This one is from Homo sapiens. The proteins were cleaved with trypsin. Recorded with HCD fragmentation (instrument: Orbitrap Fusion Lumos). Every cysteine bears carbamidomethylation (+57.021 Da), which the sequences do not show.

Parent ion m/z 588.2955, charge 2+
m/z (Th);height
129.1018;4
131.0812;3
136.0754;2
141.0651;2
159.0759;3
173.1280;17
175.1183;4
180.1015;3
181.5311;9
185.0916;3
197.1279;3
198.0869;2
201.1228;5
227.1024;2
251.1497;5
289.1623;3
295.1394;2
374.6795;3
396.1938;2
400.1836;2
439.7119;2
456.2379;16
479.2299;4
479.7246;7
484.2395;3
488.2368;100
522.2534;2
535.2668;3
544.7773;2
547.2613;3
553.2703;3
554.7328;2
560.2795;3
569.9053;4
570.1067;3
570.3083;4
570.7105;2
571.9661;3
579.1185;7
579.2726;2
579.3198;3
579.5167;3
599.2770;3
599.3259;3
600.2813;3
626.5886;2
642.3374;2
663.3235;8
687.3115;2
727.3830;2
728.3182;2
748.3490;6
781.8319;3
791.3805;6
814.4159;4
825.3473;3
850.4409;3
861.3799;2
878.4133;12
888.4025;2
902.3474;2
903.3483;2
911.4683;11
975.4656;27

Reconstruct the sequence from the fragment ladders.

With m/z 588.2955 and charge 2+, the precursor has a neutral mass of 1174.576 Da.

y series, read from the C-terminus, starting from water plus a proton (19.018):
y1 175.1183: +156.1005 = R
y2 289.1623: +114.0440 = N
y4 535.2668: +246.1045 = a gap (could be M(+15.99) + V, in either order)
y5 663.3235: +128.0567 = Q
y6 791.3805: +128.0570 = Q
y7 878.4133: +87.0328 = S
y8 975.4656: +97.0523 = P
Spacing between the final y ion and MH+: 200.12 = a gap (could be L/I + S, or T + V, in either order)

What the steps support is [gap 200.12]PSQQ[gap 246.1045]NR; they leave the rest open.

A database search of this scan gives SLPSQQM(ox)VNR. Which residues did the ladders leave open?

200.12 = SL (calculated 200.116)
246.1045 = M(ox)V (calculated 246.104)
Calculated mass 1174.576 Da; observed 1174.576 Da.

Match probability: 0.99
What each peak is: [(488.2368, "y8²⁺"), (975.4656, "y8"), (173.1280, "a2"), (456.2379, "y8-CH4SO²⁺"), (878.4133, "y7"), (911.4683, "y8-CH4SO"), (663.3235, "y5"), (479.7246, "y8-NH3²⁺"), (791.3805, "y6"), (201.1228, "b2"), (175.1183, "y1"), (814.4159, "y7-CH4SO"), (479.2299, "y8-H2O²⁺"), (535.2668, "y4"), (185.0916, "int(PS)"), (289.1623, "y2"), (599.3259, "y5-CH4SO"), (687.3115, "int(PSQQM(ox)V)"), (861.3799, "y7-NH3"), (396.1938, "y6²⁺"), (439.7119, "y7²⁺"), (727.3830, "y6-CH4SO"), (544.7773, "y9²⁺")]